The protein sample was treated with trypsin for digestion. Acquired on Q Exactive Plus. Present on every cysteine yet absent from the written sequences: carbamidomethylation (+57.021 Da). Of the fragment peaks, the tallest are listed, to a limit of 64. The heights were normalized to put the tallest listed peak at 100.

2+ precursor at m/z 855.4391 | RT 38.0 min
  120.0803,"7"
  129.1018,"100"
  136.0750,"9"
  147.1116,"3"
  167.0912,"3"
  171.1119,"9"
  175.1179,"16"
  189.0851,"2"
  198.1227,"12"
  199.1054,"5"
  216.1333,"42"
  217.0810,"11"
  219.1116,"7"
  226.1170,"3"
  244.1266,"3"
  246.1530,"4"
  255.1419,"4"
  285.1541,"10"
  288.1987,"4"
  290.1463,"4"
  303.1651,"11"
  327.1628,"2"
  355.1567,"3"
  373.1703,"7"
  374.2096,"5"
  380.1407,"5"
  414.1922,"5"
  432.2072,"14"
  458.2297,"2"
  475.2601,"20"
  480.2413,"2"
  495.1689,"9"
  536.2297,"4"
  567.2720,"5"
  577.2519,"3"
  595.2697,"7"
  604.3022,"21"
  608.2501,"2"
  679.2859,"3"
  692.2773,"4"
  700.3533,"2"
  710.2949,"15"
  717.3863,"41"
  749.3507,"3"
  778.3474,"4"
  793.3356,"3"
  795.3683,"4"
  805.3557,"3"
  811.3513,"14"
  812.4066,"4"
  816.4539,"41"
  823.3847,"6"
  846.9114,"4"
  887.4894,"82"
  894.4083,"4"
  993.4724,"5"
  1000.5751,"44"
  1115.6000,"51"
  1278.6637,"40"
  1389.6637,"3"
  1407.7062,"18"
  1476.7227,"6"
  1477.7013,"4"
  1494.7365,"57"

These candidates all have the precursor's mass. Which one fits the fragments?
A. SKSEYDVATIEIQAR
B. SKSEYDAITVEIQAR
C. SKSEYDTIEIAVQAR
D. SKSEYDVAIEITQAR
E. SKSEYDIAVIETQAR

E, that is, SKSEYDIAVIETQAR. Matched b and y ions stand at 13 for A, 15 for B, 14 for C, 16 for D and 20 for E.

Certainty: 99%
What each peak is: {"imm Y": 136.0750, "internal AV": 171.1119, "y1": 175.1179, "internal SE-CO": 189.0851, "b2-H2O": 198.1227, "b2-NH3": 199.1054, "b2": 216.1333, "internal SE": 217.0810, "y2": 246.1530, "b3-H2O": 285.1541, "b3": 303.1651, "y3": 374.2096, "internal SEY": 380.1407, "b4-H2O": 414.1922, "b4": 432.2072, "y4-NH3": 458.2297, "y4": 475.2601, "internal SEYD": 495.1689, "a5": 567.2720, "b5": 595.2697, "y5": 604.3022, "y6-NH3": 700.3533, "b6": 710.2949, "y6": 717.3863, "y7": 816.4539, "b7": 823.3847, "y8": 887.4894, "b8": 894.4083, "y9": 1000.5751, "y10": 1115.6000, "y11": 1278.6637, "y12": 1407.7062, "y13-H2O": 1476.7227, "y13-NH3": 1477.7013, "y13": 1494.7365}